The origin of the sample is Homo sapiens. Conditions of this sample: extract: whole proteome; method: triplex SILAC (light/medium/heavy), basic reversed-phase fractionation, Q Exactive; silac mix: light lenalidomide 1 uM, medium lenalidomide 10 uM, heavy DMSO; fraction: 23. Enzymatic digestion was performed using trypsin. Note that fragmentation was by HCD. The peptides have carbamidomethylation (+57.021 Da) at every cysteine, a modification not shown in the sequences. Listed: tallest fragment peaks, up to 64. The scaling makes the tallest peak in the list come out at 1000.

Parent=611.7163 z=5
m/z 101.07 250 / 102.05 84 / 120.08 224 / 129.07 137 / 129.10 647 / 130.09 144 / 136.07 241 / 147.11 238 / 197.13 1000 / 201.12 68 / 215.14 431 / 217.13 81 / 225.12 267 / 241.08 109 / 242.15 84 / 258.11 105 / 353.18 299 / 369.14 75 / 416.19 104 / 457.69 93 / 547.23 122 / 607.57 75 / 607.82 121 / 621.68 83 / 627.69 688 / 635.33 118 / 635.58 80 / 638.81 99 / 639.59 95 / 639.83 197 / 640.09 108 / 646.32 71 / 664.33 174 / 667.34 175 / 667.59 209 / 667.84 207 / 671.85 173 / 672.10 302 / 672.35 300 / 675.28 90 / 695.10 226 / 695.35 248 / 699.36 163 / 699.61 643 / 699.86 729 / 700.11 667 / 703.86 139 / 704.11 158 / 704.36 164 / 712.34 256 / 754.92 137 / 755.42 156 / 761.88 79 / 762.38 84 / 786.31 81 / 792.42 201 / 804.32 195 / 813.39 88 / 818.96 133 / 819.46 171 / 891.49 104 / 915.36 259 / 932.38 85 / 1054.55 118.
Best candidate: ELQEQMSRGDPFKDIILYVKEEMKK, probability 90%
Mods: none | Explained intensity: 36% | Protein: eIF5-mimic protein 2 (BZW1, Q7L1Q6) | Protein's organism: Homo sapiens | Measured neutral mass: 3053.545 Da | Order not shown by the fragments: E1-D10, P11-F12, D14-L17, E21-K24
Fragment assignments:
m/z 101.07 250 immonium Q / 102.05 84 a1 / 120.08 224 immonium F / 129.07 137 unassigned / 129.10 647 y1-H2O / 130.09 144 y1-NH3 / 136.07 241 immonium Y / 147.11 238 y1 / 197.13 1000 unassigned / 201.12 68 unassigned / 215.14 431 a2 / 217.13 81 unassigned / 225.12 267 b2-H2O / 241.08 109 unassigned / 242.15 84 unassigned / 258.11 105 unassigned / 353.18 299 b3-H2O / 369.14 75 unassigned / 416.19 104 int. SRGD / 457.69 93 unassigned / 547.23 122 unassigned / 607.57 75 unassigned / 607.82 121 unassigned / 621.68 83 unassigned / 627.69 688 y15+++ / 635.33 118 unassigned / 635.58 80 unassigned / 638.81 99 unassigned / 639.59 95 unassigned / 639.83 197 unassigned / 640.09 108 unassigned / 646.32 71 y5-H2O / 664.33 174 y5 / 667.34 175 unassigned / 667.59 209 unassigned / 667.84 207 unassigned / 671.85 173 unassigned / 672.10 302 unassigned / 672.35 300 unassigned / 675.28 90 unassigned / 695.10 226 unassigned / 695.35 248 unassigned / 699.36 163 unassigned / 699.61 643 unassigned / 699.86 729 unassigned / 700.11 667 unassigned / 703.86 139 unassigned / 704.11 158 unassigned / 704.36 164 unassigned / 712.34 256 unassigned / 754.92 137 y12++ / 755.42 156 y12++ M+1 / 761.88 79 unassigned / 762.38 84 unassigned / 786.31 81 unassigned / 792.42 201 y6 / 804.32 195 unassigned / 813.39 88 unassigned / 818.96 133 y13++ / 819.46 171 y13++ M+1 / 891.49 104 y7 / 915.36 259 unassigned / 932.38 85 unassigned / 1054.55 118 y8.